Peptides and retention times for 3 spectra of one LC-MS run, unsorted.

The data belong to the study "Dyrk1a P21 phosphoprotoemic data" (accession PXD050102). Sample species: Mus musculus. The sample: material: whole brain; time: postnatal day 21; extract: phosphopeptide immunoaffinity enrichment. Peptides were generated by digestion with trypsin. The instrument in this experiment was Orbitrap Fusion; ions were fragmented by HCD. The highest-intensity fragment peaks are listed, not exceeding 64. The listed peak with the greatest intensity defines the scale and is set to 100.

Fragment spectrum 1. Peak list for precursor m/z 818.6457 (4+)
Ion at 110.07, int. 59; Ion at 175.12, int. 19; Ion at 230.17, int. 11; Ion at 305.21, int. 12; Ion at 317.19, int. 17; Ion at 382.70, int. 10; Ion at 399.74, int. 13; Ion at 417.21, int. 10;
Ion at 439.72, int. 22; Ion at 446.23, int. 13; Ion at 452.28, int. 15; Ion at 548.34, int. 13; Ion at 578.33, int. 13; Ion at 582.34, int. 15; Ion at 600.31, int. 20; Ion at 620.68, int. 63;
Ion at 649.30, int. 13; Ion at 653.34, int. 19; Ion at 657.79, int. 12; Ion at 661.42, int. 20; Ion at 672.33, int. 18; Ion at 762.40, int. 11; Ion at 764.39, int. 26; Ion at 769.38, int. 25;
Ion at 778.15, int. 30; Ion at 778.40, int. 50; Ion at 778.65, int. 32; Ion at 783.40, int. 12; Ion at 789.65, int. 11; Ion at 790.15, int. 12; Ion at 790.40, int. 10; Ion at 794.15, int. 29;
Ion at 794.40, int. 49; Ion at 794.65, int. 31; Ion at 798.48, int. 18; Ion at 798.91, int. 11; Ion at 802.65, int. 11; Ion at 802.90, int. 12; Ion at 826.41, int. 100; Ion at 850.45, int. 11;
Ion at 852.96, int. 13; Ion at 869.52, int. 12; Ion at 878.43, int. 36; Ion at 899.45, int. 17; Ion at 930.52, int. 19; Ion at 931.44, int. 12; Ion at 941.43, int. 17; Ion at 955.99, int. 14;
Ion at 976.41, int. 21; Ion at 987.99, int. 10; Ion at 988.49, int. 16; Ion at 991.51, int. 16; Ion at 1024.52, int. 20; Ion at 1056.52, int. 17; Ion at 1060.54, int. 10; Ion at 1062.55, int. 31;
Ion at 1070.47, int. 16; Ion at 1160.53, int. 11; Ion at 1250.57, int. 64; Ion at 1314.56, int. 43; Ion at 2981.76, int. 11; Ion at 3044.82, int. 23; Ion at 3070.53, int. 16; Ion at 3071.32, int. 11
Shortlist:
#1 (+304.21)-FGS(+79.97)ADNIAHLK(+304.21)DPM(+15.99)EDGPPEEAAR, 99%
Peak assignments:
Ion at 110.07, int. 59 "imm(H)"; Ion at 175.12, int. 19 "y1"; Ion at 230.17, int. 11 "?"; Ion at 305.21, int. 12 "intact tag"; Ion at 317.19, int. 17 "y3"; Ion at 382.70, int. 10 "?"; Ion at 399.74, int. 13 "?"; Ion at 417.21, int. 10 "?";
Ion at 439.72, int. 22 "?"; Ion at 446.23, int. 13 "y4"; Ion at 452.28, int. 15 "b1"; Ion at 548.34, int. 13 "internal K(+304.21)D"; Ion at 578.33, int. 13 "b3-H3PO4"; Ion at 582.34, int. 15 "?"; Ion at 600.31, int. 20 "b9-H3PO4^2"; Ion at 620.68, int. 63 "?";
Ion at 649.30, int. 13 "b9^2"; Ion at 653.34, int. 19 "b12^3"; Ion at 657.79, int. 12 "y12^2"; Ion at 661.42, int. 20 "internal LK(+304.21)D"; Ion at 672.33, int. 18 "y6"; Ion at 762.40, int. 11 "?"; Ion at 764.39, int. 26 "b5-H3PO4"; Ion at 769.38, int. 25 "y7";
Ion at 778.15, int. 30 "?"; Ion at 778.40, int. 50 "?"; Ion at 778.65, int. 32 "?"; Ion at 783.40, int. 12 "?"; Ion at 789.65, int. 11 "?"; Ion at 790.15, int. 12 "?"; Ion at 790.40, int. 10 "?"; Ion at 794.15, int. 29 "parent-H3PO4^4";
Ion at 794.40, int. 49 "parent-H3PO4^4 M+1"; Ion at 794.65, int. 31 "parent-H3PO4^4 M+2"; Ion at 798.48, int. 18 "internal HLK(+304.21)D"; Ion at 798.91, int. 11 "?"; Ion at 802.65, int. 11 "parent-CH4SO^4"; Ion at 802.90, int. 12 "parent-CH4SO^4 M+1"; Ion at 826.41, int. 100 "y8"; Ion at 850.45, int. 11 "?";
Ion at 852.96, int. 13 "?"; Ion at 869.52, int. 12 "?"; Ion at 878.43, int. 36 "b6-H3PO4"; Ion at 899.45, int. 17 "?"; Ion at 930.52, int. 19 "b12-H3PO4^2"; Ion at 931.44, int. 12 "?"; Ion at 941.43, int. 17 "y9"; Ion at 955.99, int. 14 "y15-CH4SO^2";
Ion at 976.41, int. 21 "b6"; Ion at 987.99, int. 10 "y15^2"; Ion at 988.49, int. 16 "y15^2 M+1"; Ion at 991.51, int. 16 "b7-H3PO4"; Ion at 1024.52, int. 20 "y16-CH4SO^2"; Ion at 1056.52, int. 17 "y16^2"; Ion at 1060.54, int. 10 "?"; Ion at 1062.55, int. 31 "b8-H3PO4";
Ion at 1070.47, int. 16 "y10"; Ion at 1160.53, int. 11 "b8"; Ion at 1250.57, int. 64 "y12-CH4SO"; Ion at 1314.56, int. 43 "y12"; Ion at 2981.76, int. 11 "?"; Ion at 3044.82, int. 23 "?"; Ion at 3070.53, int. 16 "?"; Ion at 3071.32, int. 11 "?"
Recorded at 83.0 min

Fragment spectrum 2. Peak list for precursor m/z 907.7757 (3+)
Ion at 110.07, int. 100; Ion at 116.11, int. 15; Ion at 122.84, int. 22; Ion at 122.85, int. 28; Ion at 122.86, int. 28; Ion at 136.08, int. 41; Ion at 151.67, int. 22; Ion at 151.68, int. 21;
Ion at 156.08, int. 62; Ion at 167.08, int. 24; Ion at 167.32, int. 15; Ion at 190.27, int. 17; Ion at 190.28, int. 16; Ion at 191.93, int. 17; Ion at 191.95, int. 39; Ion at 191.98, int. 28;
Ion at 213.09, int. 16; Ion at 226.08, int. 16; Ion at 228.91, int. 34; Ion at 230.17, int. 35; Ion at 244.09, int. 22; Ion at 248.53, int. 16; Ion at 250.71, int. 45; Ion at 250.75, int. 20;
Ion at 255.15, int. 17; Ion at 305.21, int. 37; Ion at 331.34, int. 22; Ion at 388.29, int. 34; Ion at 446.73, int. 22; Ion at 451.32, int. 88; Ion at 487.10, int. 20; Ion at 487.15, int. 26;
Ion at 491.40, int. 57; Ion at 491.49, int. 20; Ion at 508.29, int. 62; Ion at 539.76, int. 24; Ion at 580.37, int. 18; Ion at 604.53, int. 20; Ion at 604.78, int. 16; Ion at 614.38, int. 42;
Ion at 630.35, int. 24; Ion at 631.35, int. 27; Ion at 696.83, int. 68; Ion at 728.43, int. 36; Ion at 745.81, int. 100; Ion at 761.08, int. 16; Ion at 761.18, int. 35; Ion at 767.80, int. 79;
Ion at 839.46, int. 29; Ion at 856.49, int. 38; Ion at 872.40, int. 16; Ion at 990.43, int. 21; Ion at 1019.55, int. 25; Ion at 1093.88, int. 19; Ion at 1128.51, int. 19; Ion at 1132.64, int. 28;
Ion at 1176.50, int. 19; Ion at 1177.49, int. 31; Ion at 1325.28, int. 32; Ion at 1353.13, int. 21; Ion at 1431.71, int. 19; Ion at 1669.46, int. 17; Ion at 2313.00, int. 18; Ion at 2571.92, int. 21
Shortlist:
#1 (+304.21)-GQGT(+79.97)FDGEENAVLYQNYK(+304.21), 99%
Peak assignments:
Ion at 110.07, int. 100 "?"; Ion at 116.11, int. 15 "?"; Ion at 122.84, int. 22 "?"; Ion at 122.85, int. 28 "?"; Ion at 122.86, int. 28 "?"; Ion at 136.08, int. 41 "imm(Y)"; Ion at 151.67, int. 22 "?"; Ion at 151.68, int. 21 "?";
Ion at 156.08, int. 62 "?"; Ion at 167.08, int. 24 "?"; Ion at 167.32, int. 15 "?"; Ion at 190.27, int. 17 "?"; Ion at 190.28, int. 16 "?"; Ion at 191.93, int. 17 "?"; Ion at 191.95, int. 39 "?"; Ion at 191.98, int. 28 "?";
Ion at 213.09, int. 16 "?"; Ion at 226.08, int. 16 "?"; Ion at 228.91, int. 34 "?"; Ion at 230.17, int. 35 "?"; Ion at 244.09, int. 22 "?"; Ion at 248.53, int. 16 "?"; Ion at 250.71, int. 45 "?"; Ion at 250.75, int. 20 "?";
Ion at 255.15, int. 17 "?"; Ion at 305.21, int. 37 "intact tag"; Ion at 331.34, int. 22 "?"; Ion at 388.29, int. 34 "?"; Ion at 446.73, int. 22 "?"; Ion at 451.32, int. 88 "y1"; Ion at 487.10, int. 20 "?"; Ion at 487.15, int. 26 "?";
Ion at 491.40, int. 57 "?"; Ion at 491.49, int. 20 "?"; Ion at 508.29, int. 62 "?"; Ion at 539.76, int. 24 "?"; Ion at 580.37, int. 18 "?"; Ion at 604.53, int. 20 "?"; Ion at 604.78, int. 16 "?"; Ion at 614.38, int. 42 "y2";
Ion at 630.35, int. 24 "b4-H3PO4"; Ion at 631.35, int. 27 "?"; Ion at 696.83, int. 68 "?"; Ion at 728.43, int. 36 "y3"; Ion at 745.81, int. 100 "?"; Ion at 761.08, int. 16 "?"; Ion at 761.18, int. 35 "?"; Ion at 767.80, int. 79 "?";
Ion at 839.46, int. 29 "y4-NH3"; Ion at 856.49, int. 38 "y4"; Ion at 872.40, int. 16 "?"; Ion at 990.43, int. 21 "b6"; Ion at 1019.55, int. 25 "y5"; Ion at 1093.88, int. 19 "?"; Ion at 1128.51, int. 19 "?"; Ion at 1132.64, int. 28 "y6";
Ion at 1176.50, int. 19 "b8"; Ion at 1177.49, int. 31 "?"; Ion at 1325.28, int. 32 "?"; Ion at 1353.13, int. 21 "?"; Ion at 1431.71, int. 19 "?"; Ion at 1669.46, int. 17 "?"; Ion at 2313.00, int. 18 "?"; Ion at 2571.92, int. 21 "?"
Recorded at 105.3 min

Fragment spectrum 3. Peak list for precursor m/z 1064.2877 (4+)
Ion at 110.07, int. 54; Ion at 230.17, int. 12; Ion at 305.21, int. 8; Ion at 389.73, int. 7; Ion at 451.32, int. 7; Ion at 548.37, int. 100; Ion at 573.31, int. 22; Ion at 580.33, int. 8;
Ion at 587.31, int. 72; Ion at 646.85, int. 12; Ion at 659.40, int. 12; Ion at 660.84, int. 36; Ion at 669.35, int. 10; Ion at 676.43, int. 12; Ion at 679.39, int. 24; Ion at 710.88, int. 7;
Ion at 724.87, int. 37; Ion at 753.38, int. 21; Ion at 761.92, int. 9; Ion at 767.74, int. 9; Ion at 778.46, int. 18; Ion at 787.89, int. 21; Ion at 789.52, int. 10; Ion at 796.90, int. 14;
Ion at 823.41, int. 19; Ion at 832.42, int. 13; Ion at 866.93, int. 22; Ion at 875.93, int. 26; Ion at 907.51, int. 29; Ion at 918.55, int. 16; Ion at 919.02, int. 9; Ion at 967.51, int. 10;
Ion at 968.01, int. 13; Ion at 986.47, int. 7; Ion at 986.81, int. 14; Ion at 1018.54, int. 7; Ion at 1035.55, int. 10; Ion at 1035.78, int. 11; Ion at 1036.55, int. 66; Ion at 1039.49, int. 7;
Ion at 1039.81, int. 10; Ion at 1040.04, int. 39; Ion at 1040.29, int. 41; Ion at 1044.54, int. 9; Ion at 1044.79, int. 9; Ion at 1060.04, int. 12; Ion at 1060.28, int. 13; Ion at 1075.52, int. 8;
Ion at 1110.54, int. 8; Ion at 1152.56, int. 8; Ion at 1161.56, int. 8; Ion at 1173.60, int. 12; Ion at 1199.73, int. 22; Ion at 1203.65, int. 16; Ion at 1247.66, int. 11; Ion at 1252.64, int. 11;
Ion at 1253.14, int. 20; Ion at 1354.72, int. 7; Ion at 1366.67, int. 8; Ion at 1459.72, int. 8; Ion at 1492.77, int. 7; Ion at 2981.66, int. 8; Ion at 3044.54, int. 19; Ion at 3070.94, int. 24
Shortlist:
#1 (+304.21)-TSSVVEEHFQGSASPTEAATPAAGDRS(+79.97)PALEIQPK(+304.21), 98%
Peak assignments:
Ion at 110.07, int. 54 "imm(H)"; Ion at 230.17, int. 12 "?"; Ion at 305.21, int. 8 "intact tag"; Ion at 389.73, int. 7 "?"; Ion at 451.32, int. 7 "y1"; Ion at 548.37, int. 100 "y2"; Ion at 573.31, int. 22 "?"; Ion at 580.33, int. 8 "b3";
Ion at 587.31, int. 72 "b8^2"; Ion at 646.85, int. 12 "?"; Ion at 659.40, int. 12 "y3-NH3"; Ion at 660.84, int. 36 "b9^2"; Ion at 669.35, int. 10 "?"; Ion at 676.43, int. 12 "y3"; Ion at 679.39, int. 24 "b4"; Ion at 710.88, int. 7 "?";
Ion at 724.87, int. 37 "b10^2"; Ion at 753.38, int. 21 "b11^2"; Ion at 761.92, int. 9 "y10^2"; Ion at 767.74, int. 9 "?"; Ion at 778.46, int. 18 "b5"; Ion at 787.89, int. 21 "b12-H2O^2"; Ion at 789.52, int. 10 "y4"; Ion at 796.90, int. 14 "b12^2";
Ion at 823.41, int. 19 "b13-H2O^2"; Ion at 832.42, int. 13 "b13^2"; Ion at 866.93, int. 22 "b14-H2O^2"; Ion at 875.93, int. 26 "b14^2"; Ion at 907.51, int. 29 "b6"; Ion at 918.55, int. 16 "?"; Ion at 919.02, int. 9 "?"; Ion at 967.51, int. 10 "y15^2";
Ion at 968.01, int. 13 "y15^2 M+1"; Ion at 986.47, int. 7 "?"; Ion at 986.81, int. 14 "?"; Ion at 1018.54, int. 7 "b7-H2O"; Ion at 1035.55, int. 10 "?"; Ion at 1035.78, int. 11 "?"; Ion at 1036.55, int. 66 "b7"; Ion at 1039.49, int. 7 "?";
Ion at 1039.81, int. 10 "?"; Ion at 1040.04, int. 39 "?"; Ion at 1040.29, int. 41 "?"; Ion at 1044.54, int. 9 "y17-H2O^2"; Ion at 1044.79, int. 9 "?"; Ion at 1060.04, int. 12 "parent-NH3^4"; Ion at 1060.28, int. 13 "parent-NH3^4 M+1"; Ion at 1075.52, int. 8 "?";
Ion at 1110.54, int. 8 "b19^2"; Ion at 1152.56, int. 8 "b20-NH3^2"; Ion at 1161.56, int. 8 "?"; Ion at 1173.60, int. 12 "b8"; Ion at 1199.73, int. 22 "y8"; Ion at 1203.65, int. 16 "y21-H3PO4^2"; Ion at 1247.66, int. 11 "?"; Ion at 1252.64, int. 11 "y21^2";
Ion at 1253.14, int. 20 "y21^2 M+1"; Ion at 1354.72, int. 7 "y25-H3PO4^2"; Ion at 1366.67, int. 8 "?"; Ion at 1459.72, int. 8 "?"; Ion at 1492.77, int. 7 "?"; Ion at 2981.66, int. 8 "?"; Ion at 3044.54, int. 19 "?"; Ion at 3070.94, int. 24 "?"
Recorded at 81.6 min